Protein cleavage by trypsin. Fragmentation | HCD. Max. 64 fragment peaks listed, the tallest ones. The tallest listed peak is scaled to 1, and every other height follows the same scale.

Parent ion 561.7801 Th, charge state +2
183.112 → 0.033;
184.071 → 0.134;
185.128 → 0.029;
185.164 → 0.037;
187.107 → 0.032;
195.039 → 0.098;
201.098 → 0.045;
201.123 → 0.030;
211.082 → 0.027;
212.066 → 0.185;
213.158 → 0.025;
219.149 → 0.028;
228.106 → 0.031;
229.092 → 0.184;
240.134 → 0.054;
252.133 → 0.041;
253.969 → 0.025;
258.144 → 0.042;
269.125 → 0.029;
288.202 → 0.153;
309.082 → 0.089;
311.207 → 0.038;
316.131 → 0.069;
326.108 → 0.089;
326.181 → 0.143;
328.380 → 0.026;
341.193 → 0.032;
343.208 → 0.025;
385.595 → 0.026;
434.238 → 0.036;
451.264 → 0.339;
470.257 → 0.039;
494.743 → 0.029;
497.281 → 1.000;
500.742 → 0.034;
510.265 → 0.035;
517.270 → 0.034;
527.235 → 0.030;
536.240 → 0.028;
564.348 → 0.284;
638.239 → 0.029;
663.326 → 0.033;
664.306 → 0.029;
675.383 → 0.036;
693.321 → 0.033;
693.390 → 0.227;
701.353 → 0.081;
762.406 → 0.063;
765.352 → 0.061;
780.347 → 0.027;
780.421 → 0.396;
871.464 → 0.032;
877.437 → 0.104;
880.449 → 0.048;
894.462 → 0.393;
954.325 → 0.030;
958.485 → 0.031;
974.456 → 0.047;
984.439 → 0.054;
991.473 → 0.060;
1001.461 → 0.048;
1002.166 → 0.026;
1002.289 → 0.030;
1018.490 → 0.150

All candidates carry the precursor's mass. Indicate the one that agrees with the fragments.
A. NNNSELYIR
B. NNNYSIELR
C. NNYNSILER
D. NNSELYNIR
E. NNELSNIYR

NNNSELYIR, option A.

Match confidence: 0.99
Marked peaks: 201.098 is a2, 211.082 is b2-H2O, 212.066 is b2-NH3, 229.092 is b2, 288.202 is y2, 326.108 is b3-NH3, 434.238 is y3-NH3, 451.264 is y3, 564.348 is y4, 675.383 is y5-H2O, 693.390 is y5, 762.406 is y6-H2O, 780.421 is y6, 877.437 is y7-NH3, 894.462 is y7, 991.473 is y8-NH3
Likely co-fragmented peptide: VGTVTM(+15.99)DQVR/2 at m/z 561.28, with 258.144 is b3, 517.270 is y4, 664.306 is y5, 765.352 is y6